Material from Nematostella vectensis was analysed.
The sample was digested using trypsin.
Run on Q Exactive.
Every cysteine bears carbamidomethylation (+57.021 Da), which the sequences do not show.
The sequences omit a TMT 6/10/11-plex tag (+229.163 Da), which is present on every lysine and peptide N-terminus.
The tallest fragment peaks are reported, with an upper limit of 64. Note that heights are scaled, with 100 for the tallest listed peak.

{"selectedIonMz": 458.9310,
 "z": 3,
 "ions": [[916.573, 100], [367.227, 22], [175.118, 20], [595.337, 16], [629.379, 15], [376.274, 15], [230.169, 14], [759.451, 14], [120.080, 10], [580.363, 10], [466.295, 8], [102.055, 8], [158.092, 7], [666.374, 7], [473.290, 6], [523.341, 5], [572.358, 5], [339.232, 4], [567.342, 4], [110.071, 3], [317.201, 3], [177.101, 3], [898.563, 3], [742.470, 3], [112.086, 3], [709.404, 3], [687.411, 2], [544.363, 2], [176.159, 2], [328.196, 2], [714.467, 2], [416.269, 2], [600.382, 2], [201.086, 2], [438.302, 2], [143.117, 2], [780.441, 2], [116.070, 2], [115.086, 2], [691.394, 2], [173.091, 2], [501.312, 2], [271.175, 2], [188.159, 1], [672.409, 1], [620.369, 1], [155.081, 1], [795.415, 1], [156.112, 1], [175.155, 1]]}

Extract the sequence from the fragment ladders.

Converting the precursor at m/z 458.9310 (3+) to neutral mass gives 1373.771 Da.

y ions read from the C-terminal end; the starting point is water plus a proton (19.018):
y1 376.274: +357.256 = K(+229.16)
y2 523.341: +147.067 = F
y3 580.363: +57.022 = G
y4 709.404: +129.041 = E
y5 780.441: +71.037 = A
Whole peptide (MH+) minus the last y ion: 594.34 = unidentified residues

The b ions, taken from the N-terminus, build up from a proton (1.007):
b1 367.227: +366.220 = H with the terminal +229.16
b2 466.295: +99.068 = V
b3 595.337: +129.042 = E
b4 666.374: +71.037 = A
b5 795.415: +129.041 = E
Going from the last b ion to the whole peptide (MH+ minus water): 561.35 = unidentified residues

matched_peptide = HVEAEGFK; calculated_mass = 1373.771 Da.

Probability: 0.99
Fragment matches:
* 102.055 = imm E
* 110.071 = imm H
* 120.080 = imm F
* 230.169 = whole tag
* 339.232 = a1+
* 367.227 = b1+
* 376.274 = y1+
* 438.302 = a2+
* 466.295 = b2+
* 523.341 = y2+
* 567.342 = a3+
* 580.363 = y3+
* 595.337 = b3+
* 666.374 = b4+
* 691.394 = y4-H2O+
* 709.404 = y4+
* 780.441 = y5+
* 795.415 = b5+